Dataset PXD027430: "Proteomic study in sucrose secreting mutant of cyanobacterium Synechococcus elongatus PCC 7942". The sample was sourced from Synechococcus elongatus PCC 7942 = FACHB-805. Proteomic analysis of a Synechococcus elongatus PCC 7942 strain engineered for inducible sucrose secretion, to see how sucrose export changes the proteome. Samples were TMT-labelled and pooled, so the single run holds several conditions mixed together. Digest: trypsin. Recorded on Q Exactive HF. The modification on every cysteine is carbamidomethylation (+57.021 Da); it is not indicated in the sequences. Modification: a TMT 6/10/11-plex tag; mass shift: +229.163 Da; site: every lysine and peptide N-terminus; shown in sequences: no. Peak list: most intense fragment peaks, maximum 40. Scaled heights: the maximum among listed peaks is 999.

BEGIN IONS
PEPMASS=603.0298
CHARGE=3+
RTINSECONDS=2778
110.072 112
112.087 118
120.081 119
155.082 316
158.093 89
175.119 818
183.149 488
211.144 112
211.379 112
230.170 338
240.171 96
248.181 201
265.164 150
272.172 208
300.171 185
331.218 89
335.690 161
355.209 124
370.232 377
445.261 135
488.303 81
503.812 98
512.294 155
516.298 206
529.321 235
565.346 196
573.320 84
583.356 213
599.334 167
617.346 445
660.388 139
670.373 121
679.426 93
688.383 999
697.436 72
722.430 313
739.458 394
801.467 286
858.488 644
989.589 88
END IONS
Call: TNATAIGPIPLPTRR
How sure: firm, 99%
PTMs: only the fixed ones | Monoisotopic mass: 1806.0679 Da | Precursor mass error: -0.2 ppm | Backbone bonds with an ion: 10 of 14 | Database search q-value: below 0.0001 | Source protein: Small ribosomal subunit protein uS10 (rpsJ, Q31PV6) | Protein positions: 35-49 | Organism: Synechococcus elongatus | Order taken from the database: P8-I9, P10-L11, P12-R14
Explained peaks:
  688.383 b5
  175.119 y1
  858.488 b7
  183.149 internal PI-CO
  617.346 b4
  739.458 y6
  370.232 y6^2
  230.170 intact tag
  155.082 internal GP
  722.430 y6-NH3
  801.467 b6
  529.321 y4
  516.298 b3
  565.346 internal PLPTR
  599.334 b4-H2O
  512.294 y4-NH3
  265.164 y4^2
  660.388 a5
  445.261 b2
  355.209 internal PTR
  670.373 b5-H2O
  112.087 imm. R-NH3
  211.144 internal PI
  503.812 y9^2
  331.218 b1
  158.093 y1-NH3
  989.589 y9-NH3
  488.303 a3